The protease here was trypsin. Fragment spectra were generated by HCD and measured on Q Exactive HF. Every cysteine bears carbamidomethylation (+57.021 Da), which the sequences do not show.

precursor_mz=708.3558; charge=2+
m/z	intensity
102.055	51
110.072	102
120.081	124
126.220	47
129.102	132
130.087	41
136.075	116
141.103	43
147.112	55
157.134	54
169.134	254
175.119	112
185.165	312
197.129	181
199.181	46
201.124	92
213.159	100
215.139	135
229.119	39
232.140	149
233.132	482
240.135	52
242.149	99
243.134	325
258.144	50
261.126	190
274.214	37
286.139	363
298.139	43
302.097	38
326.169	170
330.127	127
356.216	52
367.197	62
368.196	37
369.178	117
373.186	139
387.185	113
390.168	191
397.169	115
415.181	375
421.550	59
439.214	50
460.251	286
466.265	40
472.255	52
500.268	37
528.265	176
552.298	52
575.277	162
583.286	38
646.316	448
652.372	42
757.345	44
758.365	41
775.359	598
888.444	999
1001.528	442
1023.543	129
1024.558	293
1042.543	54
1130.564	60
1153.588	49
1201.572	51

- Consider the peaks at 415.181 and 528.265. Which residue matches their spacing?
  With a residue mass of 113.084, leucine or isoleucine (L/I) matches the gap of 113.084.

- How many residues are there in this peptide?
  Residue count: 13.

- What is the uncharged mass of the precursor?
  It is 1414.697 Da, since (m/z − 1.00728) × 2 gives that value.

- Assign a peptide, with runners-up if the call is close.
  #1 GDLEIIEADVEGR, 0.99

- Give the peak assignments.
  y(1) at 175.119 | y(2) at 232.140 | y(4) at 460.251 | y(5) at 575.277 | y(6) at 646.316 | y(7) at 775.359 | y(8) at 888.444 | y(9) at 1001.528 | y(10) at 1130.564 | b(3) at 286.139 | b(4) at 415.181 | b(5) at 528.265 | y(7)-18 at 757.345 | b(4)-18 at 397.169 | a(3) at 258.144 | a(4) at 387.185 | a(5) at 500.268 | int DL-28 at 201.124 | int LE-28 at 215.139 | int DL at 229.119 | int LE at 243.134 | int LEI at 356.216 | imm(E) at 102.055

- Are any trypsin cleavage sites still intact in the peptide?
  No missed cleavages.

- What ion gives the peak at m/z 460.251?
  Ion: y(4). m/z: 460.251. Corresponds to the last 4 residues (VEGR), charge 1+.